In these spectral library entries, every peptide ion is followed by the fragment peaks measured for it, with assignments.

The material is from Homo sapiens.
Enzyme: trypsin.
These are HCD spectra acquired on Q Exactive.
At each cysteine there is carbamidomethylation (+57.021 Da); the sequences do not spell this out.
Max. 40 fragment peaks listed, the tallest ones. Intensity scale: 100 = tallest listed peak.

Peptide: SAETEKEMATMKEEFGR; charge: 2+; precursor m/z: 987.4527
109.714; 16 | 109.770; 14 | 129.102; 22 | 159.076; 14 = b2 | 175.119; 11 = y1 | 231.097; 33 = internal ET |
240.134; 14 | 288.119; 13 = b3 | 303.876; 18 | 371.155; 13 = b4-H2O | 379.209; 19 = y3 | 380.144; 22 |
389.166; 11 = b4 | 500.199; 16 = b5-H2O | 508.251; 12 = y4 | 518.208; 11 = b5 | 637.294; 16 = y5 | 728.847; 29 = y12++ |
757.333; 12 = b7-H2O | 765.388; 20 = y6 | 775.345; 33 = b7 | 793.371; 15 = y13++ | 830.413; 10 | 843.892; 34 = y14++ |
896.429; 23 = y7 | 906.390; 18 = b8 | 908.414; 21 = y15++ | 955.425; 14 | 977.424; 11 = b9 | 978.440; 45 = precursor-H2O++ |
997.472; 48 = y8 | 1068.512; 60 = y9 | 1090.588; 18 | 1187.614; 41 | 1199.553; 75 = y10 | 1251.617; 43 |
1328.596; 100 = y11 | 1456.685; 34 = y12 | 1481.808; 14 | 1585.727; 16 = y13
Match confidence: 99%